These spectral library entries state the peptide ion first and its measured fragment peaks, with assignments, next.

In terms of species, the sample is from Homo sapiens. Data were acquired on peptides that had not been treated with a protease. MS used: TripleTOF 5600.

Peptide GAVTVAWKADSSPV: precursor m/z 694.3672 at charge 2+
116.072 / 103
129.104 / 188
136.076 / 130
171.153 / 111
201.123 / 180
213.088 / 77
213.101 / 89
215.138 / 999 <y(2)+>
228.134 / 90 <b(3)+>
230.116 / 90
239.159 / 79
240.137 / 78
274.101 / 109 <int(ADS)>
311.165 / 142
311.176 / 231 <b(4)-H2O+>
311.198 / 94
315.170 / 84 <int(KAD)>
329.181 / 115 <b(4)+>
365.223 / 201
382.213 / 104
397.274 / 85
410.239 / 165 <b(5)-H2O+>
428.255 / 90 <b(5)+>
429.307 / 147
481.279 / 100 <b(6)-H2O+>
489.240 / 138
499.301 / 83
651.338 / 86
658.293 / 77
675.293 / 90
675.308 / 110
675.338 / 125
703.356 / 221 <y(7)+>
746.346 / 106
746.365 / 133
825.381 / 121
889.429 / 173 <y(8)+>
889.460 / 298
946.439 / 101
960.436 / 136
960.465 / 119
960.478 / 163 <y(9)+>
960.498 / 250
960.524 / 146
1059.564 / 91 <y(10)+>
1086.550 / 115 <b(11)+>
1155.573 / 107 <b(12)-H2O+>
1160.566 / 148
1160.579 / 76 <y(11)+>
1160.621 / 92
1173.564 / 125
1173.584 / 234 <b(12)+>
1173.602 / 117
1173.633 / 92
1205.461 / 93
1333.708 / 105
1369.739 / 107
1369.777 / 81
1387.697 / 214
1454.643 / 78
1689.786 / 95
1997.067 / 87
2133.979 / 82
2171.038 / 112
Est. probability: 99%

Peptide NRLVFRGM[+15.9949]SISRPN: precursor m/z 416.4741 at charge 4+
110.073 / 102
120.081 / 42 <imm(F)>
129.103 / 128
136.077 / 75 <b(2)++>
185.093 / 22 <y(3)-NH3++>
197.105 / 22
227.114 / 95
230.115 / 95 <y(2)+>
244.136 / 34
244.144 / 51
254.125 / 62 <b(2)-NH3+>
259.099 / 24
271.149 / 126 <b(2)+>
271.168 / 24
317.217 / 24
384.231 / 124 <b(3)+>
384.241 / 56
388.242 / 62
423.208 / 31
425.160 / 28
451.237 / 25
456.219 / 168 <y(4)-NH3+>
473.251 / 999 <y(4)+>
483.312 / 51 <b(4)+>
507.310 / 27
521.280 / 61
558.800 / 32 <y(10)-CH4SO++>
573.311 / 42
586.337 / 60 <y(5)+>
587.297 / 23 <b(10)-NH3++>
590.805 / 80 <y(10)++>
596.311 / 23
630.382 / 22 <b(5)+>
767.490 / 66
826.464 / 28 <b(7)-NH3+>
941.544 / 40
947.520 / 64
985.577 / 105
985.602 / 52
990.520 / 92 <b(8)+>
990.543 / 115
990.587 / 51
1041.533 / 45
1049.570 / 130 <a(9)+>
1049.587 / 71
1059.525 / 66
1059.546 / 98 <b(9)-H2O+>
1065.564 / 51
1066.553 / 45
1075.597 / 72
1077.548 / 189
1077.574 / 274 <b(9)+>
1077.604 / 210
1144.635 / 134
1144.708 / 169
1162.661 / 292
1171.625 / 31
1246.657 / 183
1246.673 / 214
1661.816 / 446
1661.861 / 326
1661.939 / 286
1662.478 / 88
1663.167 / 270
Est. probability: 99%